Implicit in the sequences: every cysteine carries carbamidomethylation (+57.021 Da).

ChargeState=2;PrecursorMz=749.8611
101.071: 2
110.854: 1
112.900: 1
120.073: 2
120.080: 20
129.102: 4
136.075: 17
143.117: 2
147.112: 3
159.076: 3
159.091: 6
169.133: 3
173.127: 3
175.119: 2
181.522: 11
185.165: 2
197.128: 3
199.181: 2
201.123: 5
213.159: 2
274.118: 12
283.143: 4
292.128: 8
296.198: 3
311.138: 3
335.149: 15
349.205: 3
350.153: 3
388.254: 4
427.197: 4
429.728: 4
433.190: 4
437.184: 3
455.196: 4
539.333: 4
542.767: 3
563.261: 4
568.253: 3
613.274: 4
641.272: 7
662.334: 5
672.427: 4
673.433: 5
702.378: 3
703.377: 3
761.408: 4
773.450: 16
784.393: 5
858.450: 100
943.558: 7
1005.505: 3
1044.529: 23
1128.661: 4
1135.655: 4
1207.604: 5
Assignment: GSFYWPVVLDCR, near certain, 99%
Calculated mass: 1497.7075 Da; Explained intensity: 69%; Bond coverage: 7 of 11; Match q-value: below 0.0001; Protein: NADP-dependent succinate-semialdehyde dehydrogenase (TGME49_257480, S8GL69); Species: Toxoplasma gondii; Neutral mass: 1497.708 Da; Order not fixed by the main ion series: G1-F3, P6-V7, L9-D10
Matched peaks: 175.119 is y(1); 335.149 is y(2); 563.261 is y(4); 662.334 is y(5); 858.450 is y(7); 429.728 is y(7)++; 1044.529 is y(8); 1207.604 is y(9); 292.128 is b(3); 455.196 is b(4); 641.272 is b(5); 274.118 is b(3)-H2O; 437.184 is b(4)-H2O; 427.197 is a(4); 613.274 is a(5); 169.133 is internal PV-CO; 185.165 is internal VL-CO; 197.128 is internal PV; 213.159 is internal VL; 283.143 is internal FY-CO; 296.198 is internal PVV; 311.138 is internal FY; 350.153 is internal YW; 120.080 is imm. F; 136.075 is imm. Y; 159.091 is imm. W

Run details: Sample from Toxoplasma gondii ME49. The enzyme used for digestion was trypsin. The data come from Orbitrap Eclipse.